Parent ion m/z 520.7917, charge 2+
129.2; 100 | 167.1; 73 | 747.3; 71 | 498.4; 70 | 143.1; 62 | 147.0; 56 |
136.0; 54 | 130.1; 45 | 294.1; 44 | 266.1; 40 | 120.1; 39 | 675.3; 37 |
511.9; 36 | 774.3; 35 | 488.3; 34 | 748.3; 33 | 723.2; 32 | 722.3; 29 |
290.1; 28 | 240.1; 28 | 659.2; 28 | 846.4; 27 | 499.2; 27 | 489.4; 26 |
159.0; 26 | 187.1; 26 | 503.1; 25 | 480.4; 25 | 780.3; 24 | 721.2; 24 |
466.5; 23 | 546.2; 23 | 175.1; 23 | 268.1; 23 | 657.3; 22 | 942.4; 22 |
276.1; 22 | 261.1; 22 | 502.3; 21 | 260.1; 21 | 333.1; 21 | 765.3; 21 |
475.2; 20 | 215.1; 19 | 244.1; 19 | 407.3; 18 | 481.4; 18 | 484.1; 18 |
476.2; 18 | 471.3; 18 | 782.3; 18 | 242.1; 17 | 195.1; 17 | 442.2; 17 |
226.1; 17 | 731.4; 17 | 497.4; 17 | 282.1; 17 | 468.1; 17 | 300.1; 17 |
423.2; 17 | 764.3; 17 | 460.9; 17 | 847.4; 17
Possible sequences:
#1 H[Carbamidomethyl]VLTSLGEK (80%)
#2 [Carbamidomethyl]-HVLTSLGEK (5%)
The fragments leave the site open.
Identified fragments for the leading candidate: 129.2 y1-H2O, 147.0 y1, 167.1 a1, 266.1 a2, 276.1 y2 or b2-H2O, 294.1 b2, 333.1 y3, 407.3 b3, 511.9 precursor-H2O^2, 747.3 y7, 748.3 y7 M+1, 765.3 b7, 846.4 y8, 847.4 y8 M+1

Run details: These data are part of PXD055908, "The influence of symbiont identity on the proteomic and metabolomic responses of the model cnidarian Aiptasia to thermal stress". Sample species: Exaiptasia diaphana. The study asks how the identity of the dinoflagellate symbiont (native Breviolum minutum versus non-native Symbiodinium microadriaticum or Durusdinium trenchii) shapes the host proteome and metabolome response of the anemone Aiptasia to heat stress. Inoculated anemones were kept at control temperature or ramped to 32 °C, with 5 replicate jars per symbiont and temperature, and the host fraction was analysed. Host fraction separated from symbionts by centrifugation, freeze-dried; proteins from metabolite-extraction pellet by filter-aided prep (SDC, reduction, alkylation, trypsin), C18 desalting; nanoLC C18 gradient, Orbitrap Fusion Lumos DDA top-20 HCD, ion-trap MS2. The sample: material: host tissue fraction (symbionts removed). Peptides were generated by digestion with trypsin. Instrument used: Orbitrap Fusion Lumos. Fragmentation used: HCD. Fragment m/z values are accurate only to about 0.5.